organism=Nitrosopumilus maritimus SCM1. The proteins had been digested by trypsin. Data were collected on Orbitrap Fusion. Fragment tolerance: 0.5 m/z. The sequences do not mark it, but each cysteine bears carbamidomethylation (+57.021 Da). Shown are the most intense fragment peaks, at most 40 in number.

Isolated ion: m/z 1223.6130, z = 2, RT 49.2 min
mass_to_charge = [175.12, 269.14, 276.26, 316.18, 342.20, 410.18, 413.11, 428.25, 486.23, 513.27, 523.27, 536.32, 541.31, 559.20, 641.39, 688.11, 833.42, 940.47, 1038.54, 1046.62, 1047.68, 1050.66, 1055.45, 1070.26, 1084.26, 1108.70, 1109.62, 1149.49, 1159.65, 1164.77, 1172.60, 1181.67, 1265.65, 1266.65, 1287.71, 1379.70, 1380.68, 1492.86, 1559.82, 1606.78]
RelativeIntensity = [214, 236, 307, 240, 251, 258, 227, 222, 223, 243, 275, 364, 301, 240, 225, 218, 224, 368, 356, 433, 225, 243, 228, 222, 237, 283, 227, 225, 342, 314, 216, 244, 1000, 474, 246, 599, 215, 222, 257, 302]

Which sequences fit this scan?
EAGGLLLDANLNPLDADLSYDTR
Confidence: secure

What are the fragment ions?
ion	m/z
y11	1265.65
y12	1379.70
y11+i	1266.65
y8	940.47
y4-H2O	536.32
y2	276.26
y14	1606.78
b6	541.31
b6-H2O	523.27
b5-H2O	410.18
b16-H2O	1559.82
b12	1181.67
a6	513.27
b11-NH3	1050.66
y9	1055.45
y5	641.39
b5	428.25
y13	1492.86
y12+i	1380.68
y1	175.12

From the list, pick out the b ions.
b5, b6 and b12.